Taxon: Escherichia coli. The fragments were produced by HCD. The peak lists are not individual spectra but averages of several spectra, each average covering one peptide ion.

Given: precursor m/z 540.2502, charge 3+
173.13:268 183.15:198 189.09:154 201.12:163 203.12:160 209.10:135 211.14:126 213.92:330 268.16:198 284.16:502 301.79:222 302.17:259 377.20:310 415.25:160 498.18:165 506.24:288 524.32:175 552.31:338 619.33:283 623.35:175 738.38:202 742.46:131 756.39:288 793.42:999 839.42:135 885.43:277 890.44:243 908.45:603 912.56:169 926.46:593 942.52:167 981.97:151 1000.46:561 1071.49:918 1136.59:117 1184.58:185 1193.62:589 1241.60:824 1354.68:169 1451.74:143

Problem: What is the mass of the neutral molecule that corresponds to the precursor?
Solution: The m/z less the proton mass (1.00728), all multiplied by 3, is 1617.729 Da.

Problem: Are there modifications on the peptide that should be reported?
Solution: Yes, this peptide carries phosphorylation on S1.

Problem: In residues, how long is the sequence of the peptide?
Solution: Residue count: 14.

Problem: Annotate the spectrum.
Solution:
377.20,y3+
506.24,y4+
619.33,y5+
756.39,y6+
885.43,y7+
1000.46,y8+
1071.49,y9+
1184.58,y10+
1241.60,y11+
1354.68,y12+
1451.74,y13+
738.38,y6-H2O+
268.16,PLG internal

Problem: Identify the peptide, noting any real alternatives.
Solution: S(+79.97)PLGLADEHIETEK
Conf.: 0.99

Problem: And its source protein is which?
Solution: Quinone oxidoreductase 2 (qorB, P39315), residues 110 to 123.

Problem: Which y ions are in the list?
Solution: y3, y4, y5, y6, y7, y8, y9, y10, y11, y12 and y13.